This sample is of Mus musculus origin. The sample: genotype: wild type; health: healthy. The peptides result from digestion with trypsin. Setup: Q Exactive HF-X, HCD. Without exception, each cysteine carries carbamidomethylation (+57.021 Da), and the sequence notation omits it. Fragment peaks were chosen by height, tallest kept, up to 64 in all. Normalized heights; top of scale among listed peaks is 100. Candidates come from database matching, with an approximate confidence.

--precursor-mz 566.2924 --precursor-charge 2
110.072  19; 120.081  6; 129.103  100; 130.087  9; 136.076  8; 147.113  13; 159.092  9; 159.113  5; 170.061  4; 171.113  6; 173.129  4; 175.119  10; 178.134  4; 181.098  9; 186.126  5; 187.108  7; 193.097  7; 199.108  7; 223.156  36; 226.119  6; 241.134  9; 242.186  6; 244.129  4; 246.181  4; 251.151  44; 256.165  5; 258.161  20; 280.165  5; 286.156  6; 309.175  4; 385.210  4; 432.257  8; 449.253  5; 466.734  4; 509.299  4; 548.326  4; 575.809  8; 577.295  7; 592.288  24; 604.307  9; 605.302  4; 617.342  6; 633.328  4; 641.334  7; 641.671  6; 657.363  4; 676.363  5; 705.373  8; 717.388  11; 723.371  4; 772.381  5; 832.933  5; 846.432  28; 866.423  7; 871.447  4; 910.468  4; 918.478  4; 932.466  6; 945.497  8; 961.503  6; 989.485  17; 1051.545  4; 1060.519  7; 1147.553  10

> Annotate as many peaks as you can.
175.119 is y1 +R | 604.307 is y5 | 717.388 is y6 +I | 846.432 is y7 +E | 945.497 is y8 +V | 286.156 is b2 +WV | 258.161 is a2 | 159.092 is imm W

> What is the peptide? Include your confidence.
1. WVEISNEVR | 99%

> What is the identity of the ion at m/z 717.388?
m/z 717.388: y6, the last 6 residues (ISNEVR), charge 1+.

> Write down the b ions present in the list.
b2.

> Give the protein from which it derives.
Nucleolar transcription factor 1 (Ubtf, P25976), residues 72 to 80.